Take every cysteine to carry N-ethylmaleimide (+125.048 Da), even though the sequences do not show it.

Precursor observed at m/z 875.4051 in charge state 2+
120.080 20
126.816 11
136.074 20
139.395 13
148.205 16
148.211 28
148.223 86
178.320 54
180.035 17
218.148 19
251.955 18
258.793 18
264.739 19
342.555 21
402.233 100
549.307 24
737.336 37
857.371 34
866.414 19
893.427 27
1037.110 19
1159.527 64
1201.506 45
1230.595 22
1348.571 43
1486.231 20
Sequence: YIDQAHESGAEFPSAK, probability 90%
Modifications: none
Monoisotopic mass: 1748.8006 Da
Precursor error: -2.8 ppm
Share of listed intensity explained: 56%
Precursor neutral mass: 1748.796 Da
Specificity: one end was not made by the enzyme
Fragment matches: y2 = 218.148; y4 = 402.233; y5 = 549.307; y9 = 893.427; y11 = 1159.527; y14++ = 737.336; b7 = 857.371; b11 = 1201.506; b12 = 1348.571; prec-H2O++ = 866.414; imm(F) = 120.080; imm(Y) = 136.074

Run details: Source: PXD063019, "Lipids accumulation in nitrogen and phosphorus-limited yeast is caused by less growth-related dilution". The study's record names Yarrowia lipolytica and Rhodotorula toruloides. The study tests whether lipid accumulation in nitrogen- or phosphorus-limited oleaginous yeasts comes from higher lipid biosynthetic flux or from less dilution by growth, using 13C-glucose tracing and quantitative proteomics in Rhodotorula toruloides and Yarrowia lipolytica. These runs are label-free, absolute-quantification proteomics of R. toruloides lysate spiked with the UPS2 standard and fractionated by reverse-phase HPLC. Sample details: strain: IFO0880; material: cells; method: label-free data-dependent acquisition, Orbitrap Fusion Lumos. Proteolysis: trypsin. The data were collected using HCD fragmentation.